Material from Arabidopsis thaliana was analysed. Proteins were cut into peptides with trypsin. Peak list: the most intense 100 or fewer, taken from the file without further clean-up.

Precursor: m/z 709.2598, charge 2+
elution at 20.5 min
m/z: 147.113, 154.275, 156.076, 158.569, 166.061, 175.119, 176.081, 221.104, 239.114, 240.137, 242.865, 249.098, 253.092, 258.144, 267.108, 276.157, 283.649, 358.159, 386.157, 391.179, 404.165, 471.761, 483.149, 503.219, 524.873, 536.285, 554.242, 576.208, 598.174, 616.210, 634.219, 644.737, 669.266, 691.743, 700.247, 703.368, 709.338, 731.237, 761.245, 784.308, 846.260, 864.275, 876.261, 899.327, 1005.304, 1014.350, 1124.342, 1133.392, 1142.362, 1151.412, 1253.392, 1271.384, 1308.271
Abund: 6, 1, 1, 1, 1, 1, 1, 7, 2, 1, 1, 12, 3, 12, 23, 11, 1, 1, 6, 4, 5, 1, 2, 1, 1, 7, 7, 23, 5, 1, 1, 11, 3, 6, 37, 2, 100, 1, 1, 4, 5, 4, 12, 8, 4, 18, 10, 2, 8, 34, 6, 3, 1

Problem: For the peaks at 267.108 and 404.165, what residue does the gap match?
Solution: The gap equals 137.057 and corresponds to histidine (H), which has a residue mass of 137.059.

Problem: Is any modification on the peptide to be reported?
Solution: Nope.

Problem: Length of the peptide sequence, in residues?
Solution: Length: 11 residues.

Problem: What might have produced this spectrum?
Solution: EHHDDDDYDEK
How sure: 0.99

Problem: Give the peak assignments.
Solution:
* 147.11 = y1+
* 239.11 = a2+
* 249.10 = b2-H2O+
* 253.09 = int(HD)
* 258.14 = y2-H2O+
* 267.11 = b2+
* 276.16 = y2+
* 386.16 = b3-H2O+
* 391.18 = y3+
* 404.17 = b3+
* 483.15 = int(HDDD)
* 554.24 = y4+
* 576.21 = y9++
* 616.21 = b5-H2O+
* 634.22 = b5+
* 644.74 = y10++
* 669.27 = y5+
* 700.25 = precursor-H2O++
* 731.24 = b6-H2O+
* 784.31 = y6+
* 846.26 = b7-H2O+
* 864.28 = b7+
* 899.33 = y7+
* 1014.35 = y8+
* 1124.34 = b9-H2O+
* 1133.39 = y9-H2O+
* 1142.36 = b9+
* 1151.41 = y9+
* 1253.39 = b10-H2O+
* 1271.38 = b10+

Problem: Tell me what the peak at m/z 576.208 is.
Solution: The ion at m/z 576.208 is y9++, corresponding to the last 9 residues (HDDDDYDEK), charge 2+.

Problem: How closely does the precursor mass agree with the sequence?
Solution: That is an error of -1.1 ppm, since the calculated m/z is 709.2606.

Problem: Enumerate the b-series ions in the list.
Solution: b2, b3, b5, b7, b9 and b10.

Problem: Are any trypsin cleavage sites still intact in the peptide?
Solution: No.